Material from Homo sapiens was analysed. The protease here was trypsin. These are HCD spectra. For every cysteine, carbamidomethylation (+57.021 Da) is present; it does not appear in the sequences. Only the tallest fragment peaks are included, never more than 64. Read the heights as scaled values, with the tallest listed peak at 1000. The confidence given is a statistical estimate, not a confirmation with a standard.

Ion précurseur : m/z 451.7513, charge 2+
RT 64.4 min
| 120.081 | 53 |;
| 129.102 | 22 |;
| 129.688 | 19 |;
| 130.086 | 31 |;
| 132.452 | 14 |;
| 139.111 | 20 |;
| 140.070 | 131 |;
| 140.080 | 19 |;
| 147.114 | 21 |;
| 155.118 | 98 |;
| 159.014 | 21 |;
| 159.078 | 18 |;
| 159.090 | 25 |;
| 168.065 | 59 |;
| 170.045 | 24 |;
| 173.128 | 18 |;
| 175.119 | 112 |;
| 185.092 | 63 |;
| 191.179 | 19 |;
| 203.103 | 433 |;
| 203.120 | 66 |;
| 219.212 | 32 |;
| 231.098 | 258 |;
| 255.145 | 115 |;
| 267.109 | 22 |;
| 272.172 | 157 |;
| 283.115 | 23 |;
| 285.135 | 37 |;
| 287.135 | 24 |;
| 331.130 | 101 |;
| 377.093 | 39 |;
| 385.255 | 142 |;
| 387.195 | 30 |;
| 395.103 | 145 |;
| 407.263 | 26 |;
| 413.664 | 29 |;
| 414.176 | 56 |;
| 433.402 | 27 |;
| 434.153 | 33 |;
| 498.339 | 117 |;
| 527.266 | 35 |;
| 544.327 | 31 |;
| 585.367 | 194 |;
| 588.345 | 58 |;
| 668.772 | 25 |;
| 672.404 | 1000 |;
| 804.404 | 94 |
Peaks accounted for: {"175.119": "y1 +R", "272.172": "y2 +P", "385.255": "y3 +L", "498.339": "y4 +L", "585.367": "y5 +S", "672.404": "y6 +S", "231.098": "b2 +TE", "255.145": "y2-NH3", "203.103": "a2"}
Peptide: TESSLLPR
ID confidence: 99%
Chemical formula: C38H67N11O14
Calculated monoisotopic mass: 901.4869 Da
Explained intensity: 61%
Bonds covered: 6 of 7
Protein match: Heparan sulfate glucosamine 3-O-sulfotransferase 2 (HS3ST2, Q9Y278)
Residues: 317-324
Taxon: Homo sapiens
Measured neutral mass: 901.488 Da
Residues the ladder does not order: T1-E2